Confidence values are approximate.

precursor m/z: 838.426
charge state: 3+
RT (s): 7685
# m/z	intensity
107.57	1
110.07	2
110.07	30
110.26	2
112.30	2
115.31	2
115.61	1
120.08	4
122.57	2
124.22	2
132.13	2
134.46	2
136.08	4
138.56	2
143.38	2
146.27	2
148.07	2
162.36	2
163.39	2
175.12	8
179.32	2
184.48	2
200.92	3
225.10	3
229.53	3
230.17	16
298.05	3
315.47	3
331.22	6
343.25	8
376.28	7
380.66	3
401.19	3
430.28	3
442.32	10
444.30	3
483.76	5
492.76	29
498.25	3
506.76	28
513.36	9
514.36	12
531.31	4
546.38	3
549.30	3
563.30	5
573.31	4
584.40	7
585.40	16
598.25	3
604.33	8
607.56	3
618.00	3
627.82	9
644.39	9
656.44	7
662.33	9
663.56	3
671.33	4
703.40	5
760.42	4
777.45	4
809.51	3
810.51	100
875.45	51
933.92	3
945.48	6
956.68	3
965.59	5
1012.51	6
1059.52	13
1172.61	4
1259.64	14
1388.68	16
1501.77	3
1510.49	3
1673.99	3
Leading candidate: [+229.1629]-TIC[+57.0215]VGDHIESINGEDIIGWR, secure, 99%
Modifications: a TMT 6/10/11-plex tag on the N-terminus and carbamidomethylation on C3
Theoretical neutral mass: 2512.2583 Da
Backbone bonds with an ion: 15 of 19
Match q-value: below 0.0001
Protein match: PDZ domain-containing protein (GIPC2, A0ABI7XIZ9)
Residues: 155-174
Neutral mass: 2512.256 Da
Annotation: {"immonium H": 110.07, "y1": 175.12, "cleaved tag": 230.17, "b1": 331.22, "y3-NH3": 401.19, "b2": 444.30, "b7 2+": 506.76, "y4": 531.31, "b8 2+": 563.30, "b3": 604.33, "b9 2+": 627.82, "y5": 644.39, "b10-H2O 2+": 662.33, "b10 2+": 671.33, "b4": 703.40, "b5": 760.42, "b6": 875.45, "y8": 945.48, "b7": 1012.51, "y9": 1059.52, "y10": 1172.61, "y11": 1259.64, "y12": 1388.68, "y13": 1501.77}

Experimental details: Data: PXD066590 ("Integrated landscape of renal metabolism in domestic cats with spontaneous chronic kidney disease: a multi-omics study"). Sample from Felis catus. Conditions of this sample: material: kidney medulla. Digested with trypsin. Instrument | Orbitrap Fusion Lumos.